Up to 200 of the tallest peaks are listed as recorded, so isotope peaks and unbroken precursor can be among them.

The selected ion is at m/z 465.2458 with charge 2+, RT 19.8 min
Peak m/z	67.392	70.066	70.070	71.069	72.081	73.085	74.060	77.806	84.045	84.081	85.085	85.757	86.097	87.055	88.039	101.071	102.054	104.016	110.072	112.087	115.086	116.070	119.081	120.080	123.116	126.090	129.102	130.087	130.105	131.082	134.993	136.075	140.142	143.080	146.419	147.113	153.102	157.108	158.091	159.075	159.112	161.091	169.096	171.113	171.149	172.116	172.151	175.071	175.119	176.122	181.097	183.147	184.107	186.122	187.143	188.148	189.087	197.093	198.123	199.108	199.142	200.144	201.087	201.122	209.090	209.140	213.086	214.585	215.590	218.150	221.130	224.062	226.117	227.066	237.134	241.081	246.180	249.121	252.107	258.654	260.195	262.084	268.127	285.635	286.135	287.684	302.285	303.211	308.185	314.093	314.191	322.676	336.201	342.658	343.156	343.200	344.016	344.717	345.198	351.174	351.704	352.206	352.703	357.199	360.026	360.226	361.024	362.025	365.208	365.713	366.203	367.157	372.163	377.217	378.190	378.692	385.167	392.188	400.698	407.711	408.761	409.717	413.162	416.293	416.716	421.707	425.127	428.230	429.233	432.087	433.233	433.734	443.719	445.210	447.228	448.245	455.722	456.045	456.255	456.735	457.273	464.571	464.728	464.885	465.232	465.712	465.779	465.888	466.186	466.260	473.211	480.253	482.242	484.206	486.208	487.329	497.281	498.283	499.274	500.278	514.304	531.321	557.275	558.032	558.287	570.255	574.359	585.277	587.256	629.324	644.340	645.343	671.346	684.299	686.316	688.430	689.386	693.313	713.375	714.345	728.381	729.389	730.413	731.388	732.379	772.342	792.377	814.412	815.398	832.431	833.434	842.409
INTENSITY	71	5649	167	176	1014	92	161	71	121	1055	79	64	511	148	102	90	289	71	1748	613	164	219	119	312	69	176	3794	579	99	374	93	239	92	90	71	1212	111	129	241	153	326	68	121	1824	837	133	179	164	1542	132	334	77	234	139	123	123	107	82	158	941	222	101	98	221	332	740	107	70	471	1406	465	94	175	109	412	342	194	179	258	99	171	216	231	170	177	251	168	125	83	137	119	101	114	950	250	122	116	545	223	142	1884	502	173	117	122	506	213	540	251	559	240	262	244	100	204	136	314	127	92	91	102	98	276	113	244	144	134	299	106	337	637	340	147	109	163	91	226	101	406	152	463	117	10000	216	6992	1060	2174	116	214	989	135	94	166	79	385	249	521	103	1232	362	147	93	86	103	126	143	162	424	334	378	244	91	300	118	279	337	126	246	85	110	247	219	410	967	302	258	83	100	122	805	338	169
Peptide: PTSFHNVK
Certainty: very high
PTMs: none | Elemental formula: C42H64N12O12 | Precursor mass error: +0.4 ppm | Explained intensity: 32% | Bond coverage: 7 of 7 | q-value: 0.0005 | Species: Ectocarpus siliculosus | Observed mass: 928.477 Da | Specificity: one end was not made by the enzyme
Annotated peaks:
imm(P): 70.066
y1-H2O: 129.102
a2: 171.113
imm(H): 110.072
y1: 147.113
imm(K-NH3): 84.081
imm(V): 72.081
y6: 731.388
b6++: 342.658
b2: 199.108
y7: 832.431
y1-NH3: 130.087
y4: 497.281
y3: 360.226
internal SFHN: 486.208
y7 isotope: 833.434
b2-H2O: 181.097
imm(F): 120.080
y7++: 416.716
y5: 644.340
internal SFH: 372.163
b3-H2O: 268.127
y2: 246.180
b3: 286.135
imm(P) isotope: 71.069
b5++: 285.635
imm(T): 74.060
parent-NH3++: 456.735
imm(N): 87.055
b5: 570.255
internal TSFH: 473.211
a2 isotope: 172.116
b7++: 392.188
y3-NH3: 343.200
y7-NH3: 815.398
b6: 684.299
y6-NH3: 714.345
y4 isotope: 498.283
y5++: 322.676
y7-H2O: 814.412
y1-H2O isotope: 130.105
y4-NH3: 480.253
imm(V) isotope: 73.085
y5 isotope: 645.343
y7-H2O++: 407.711
y6-H2O: 713.375
imm(K-NH3) isotope: 85.085

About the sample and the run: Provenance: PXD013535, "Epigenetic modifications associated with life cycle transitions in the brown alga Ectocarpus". Taxon: Ectocarpus siliculosus. The sample: strain: Ec32; material: histones from isolated nuclei; extract: acid-extracted histones, SDS-PAGE gel band, protease digest. Proteins were digested with trypsin. Spectra were acquired by HCD fragmentation; the instrument was Q Exactive HF-X.